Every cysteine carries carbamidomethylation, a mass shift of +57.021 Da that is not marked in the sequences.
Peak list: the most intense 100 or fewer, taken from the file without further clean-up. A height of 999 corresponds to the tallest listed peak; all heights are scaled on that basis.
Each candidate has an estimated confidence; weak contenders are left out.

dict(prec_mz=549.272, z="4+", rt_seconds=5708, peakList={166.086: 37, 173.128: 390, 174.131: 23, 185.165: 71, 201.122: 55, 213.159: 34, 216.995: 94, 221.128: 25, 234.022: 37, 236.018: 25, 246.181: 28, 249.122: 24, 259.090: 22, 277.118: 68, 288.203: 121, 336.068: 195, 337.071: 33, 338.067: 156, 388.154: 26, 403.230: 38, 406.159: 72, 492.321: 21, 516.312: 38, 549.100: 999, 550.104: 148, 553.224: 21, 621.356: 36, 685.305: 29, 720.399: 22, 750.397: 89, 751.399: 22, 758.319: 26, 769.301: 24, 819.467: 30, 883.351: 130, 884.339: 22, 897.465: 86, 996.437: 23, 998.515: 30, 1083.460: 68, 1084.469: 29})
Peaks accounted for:
y2 +VK	246.181
y3(2+) +V	173.128
y4 +F	492.321
y5 +E	621.356
y6 +E	750.397
y7 +F	897.465
y8 +T	998.515
b2 +SI	201.122
b11	1083.460
int(FEE)	406.159
int(FEEF)	553.224
y6 13C	751.399
b11 13C	1084.469
Ranked matches:
1) SISDTAAHDANITFEEFVVK (confidence 90%)
Molecular formula: C97H148N24O34
Explained intensity: 27%
Bond coverage: 9 of 19
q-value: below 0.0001
Protein: adenosylhomocysteine nucleosidase (IGS65_000600, A0AAX1K3F0)
Measured neutral mass: 2193.059 Da

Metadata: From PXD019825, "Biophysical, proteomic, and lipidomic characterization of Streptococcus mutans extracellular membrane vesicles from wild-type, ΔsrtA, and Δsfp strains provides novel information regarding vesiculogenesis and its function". Organism: Streptococcus mutans serotype C. Conditions of this sample: material: cytoplasmic membrane; medium: Terleckyj defined medium; genotype: sfp deletion. Enzyme: trypsin. The spectra were recorded on Q Exactive HF.